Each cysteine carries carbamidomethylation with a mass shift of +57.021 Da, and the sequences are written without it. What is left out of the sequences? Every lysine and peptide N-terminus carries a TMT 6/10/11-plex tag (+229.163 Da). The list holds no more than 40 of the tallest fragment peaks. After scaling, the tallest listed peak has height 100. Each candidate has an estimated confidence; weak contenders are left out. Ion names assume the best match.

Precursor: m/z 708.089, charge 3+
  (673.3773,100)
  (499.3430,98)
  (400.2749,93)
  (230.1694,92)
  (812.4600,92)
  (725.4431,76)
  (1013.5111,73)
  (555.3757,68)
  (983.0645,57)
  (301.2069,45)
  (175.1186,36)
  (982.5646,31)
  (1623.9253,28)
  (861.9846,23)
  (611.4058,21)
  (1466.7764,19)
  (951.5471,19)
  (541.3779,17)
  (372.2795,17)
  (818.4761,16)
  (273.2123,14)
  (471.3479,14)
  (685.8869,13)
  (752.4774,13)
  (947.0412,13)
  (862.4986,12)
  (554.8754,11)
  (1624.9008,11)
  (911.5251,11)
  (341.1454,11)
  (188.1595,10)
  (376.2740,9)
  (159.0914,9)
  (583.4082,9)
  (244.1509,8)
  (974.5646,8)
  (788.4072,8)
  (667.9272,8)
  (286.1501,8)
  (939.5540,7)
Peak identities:
* 175.12 = y1
* 244.15 = y5++
* 673.38 = y6
* 788.41 = y7
* 1013.51 = y9
* 685.89 = y10++
* 1623.93 = y13
* 812.46 = y13++
* 861.98 = y14++
* 911.53 = y15++
* 301.21 = b1
* 400.27 = b2
* 499.34 = b3
* 752.48 = b6
* 555.38 = b7++
* 667.93 = b9++
* 725.44 = b10++
* 818.48 = b11++
* 974.56 = b15++
* 286.15 = y3-NH3
* 273.21 = a1
* 372.28 = a2
* 471.35 = a3
* 341.15 = int PQD
* 611.41 = int PGVK
* 159.09 = imm W
* 230.17 = cleaved tag
Shortlist:
- AVVPGVKPQDWIAGAR [confident]
Modifications: only the fixed ones; Molecular formula: C92[13C]8H162N24[15N]2O24; Bond coverage: 9 of 15; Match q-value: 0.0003; Measured neutral mass: 2121.245 Da

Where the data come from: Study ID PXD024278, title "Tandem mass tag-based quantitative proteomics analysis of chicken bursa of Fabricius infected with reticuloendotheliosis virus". Sample organism: Gallus gallus. Experimental condition: strain: specific-pathogen-free chicken; material: bursa of Fabricius; fraction: 5. The proteins were cleaved with trypsin. Precursors were fragmented using HCD; instrument: Q Exactive Plus.